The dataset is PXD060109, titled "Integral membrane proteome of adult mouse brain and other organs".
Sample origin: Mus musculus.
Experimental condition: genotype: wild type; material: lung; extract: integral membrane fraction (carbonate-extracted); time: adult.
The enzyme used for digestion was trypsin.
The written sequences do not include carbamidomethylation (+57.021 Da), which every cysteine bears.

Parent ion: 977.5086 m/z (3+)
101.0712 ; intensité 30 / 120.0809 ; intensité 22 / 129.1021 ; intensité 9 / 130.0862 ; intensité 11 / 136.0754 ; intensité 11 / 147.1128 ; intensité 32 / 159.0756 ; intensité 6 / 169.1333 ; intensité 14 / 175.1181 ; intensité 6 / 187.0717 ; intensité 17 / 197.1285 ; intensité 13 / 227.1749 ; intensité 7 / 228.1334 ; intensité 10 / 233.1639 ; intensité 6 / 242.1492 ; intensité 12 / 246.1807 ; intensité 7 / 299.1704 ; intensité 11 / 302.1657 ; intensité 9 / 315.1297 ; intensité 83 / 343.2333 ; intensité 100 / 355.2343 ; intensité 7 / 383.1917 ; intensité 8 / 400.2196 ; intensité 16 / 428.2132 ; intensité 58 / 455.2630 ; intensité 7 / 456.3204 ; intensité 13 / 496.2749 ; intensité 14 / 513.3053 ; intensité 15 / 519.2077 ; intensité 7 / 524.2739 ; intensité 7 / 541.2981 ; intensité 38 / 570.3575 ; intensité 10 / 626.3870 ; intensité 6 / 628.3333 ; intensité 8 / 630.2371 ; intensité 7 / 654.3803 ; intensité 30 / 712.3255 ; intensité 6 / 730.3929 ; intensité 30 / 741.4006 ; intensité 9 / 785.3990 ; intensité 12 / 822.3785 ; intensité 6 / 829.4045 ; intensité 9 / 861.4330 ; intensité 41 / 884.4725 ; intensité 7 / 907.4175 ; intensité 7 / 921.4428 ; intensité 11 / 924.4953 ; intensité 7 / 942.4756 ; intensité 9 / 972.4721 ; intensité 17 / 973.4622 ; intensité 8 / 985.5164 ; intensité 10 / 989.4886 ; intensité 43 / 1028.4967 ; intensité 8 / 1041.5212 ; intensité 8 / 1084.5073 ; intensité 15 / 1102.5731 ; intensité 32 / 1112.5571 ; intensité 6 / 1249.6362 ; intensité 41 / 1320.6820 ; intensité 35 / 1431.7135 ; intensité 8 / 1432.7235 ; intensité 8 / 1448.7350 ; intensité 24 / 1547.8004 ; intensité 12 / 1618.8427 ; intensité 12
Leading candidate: GEQILLSDNAASLAVQAFLQMCNLPVK
Confidence: confident
PTMs: only the fixed ones; Calculated mass: 2929.5042 Da; Mass error: -0.1 ppm; Explained intensity: 82%; Cleavages seen: 21 of 26; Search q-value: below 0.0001; From protein: Metaxin-2 (Mtx2, O88441); Protein positions: 30-56; Observed mass: 2929.504 Da
Peak identities: 343.2333 is y3, 315.1297 is b3, 428.2132 is b4, 989.4886 is y8, 861.4330 is y7, 1249.6362 is y10, 541.2981 is b5, 1320.6820 is y11, 147.1128 is y1, 1102.5731 is y9, 730.3929 is y6, 654.3803 is b6, 101.0712 is Imm-Q, 1448.7350 is y12, 120.0809 is Imm-F, 187.0717 is b2, 972.4721 is y8-NH3, 400.2196 is a4, 513.3053 is a5, 169.1333 is internal PV-CO, 197.1285 is internal PV, 456.3204 is y4, 1547.8004 is y13, 1618.8427 is y14, 242.1492 is internal QI, 130.0862 is y1-NH3, 299.1704 is internal AVQ, 228.1334 is internal VQ, 570.3575 is y5, 129.1021 is y1-H2O, 1432.7235 is y12-NH3 isotope, 1431.7135 is y12-NH3, 1041.5212 is b10, 246.1807 is y2, 524.2739 is b5-NH3, 519.2077 is internal MCNL, 355.2343 is internal QIL, 227.1749 is internal IL, 159.0756 is a2, 1112.5571 is b11, 626.3870 is a6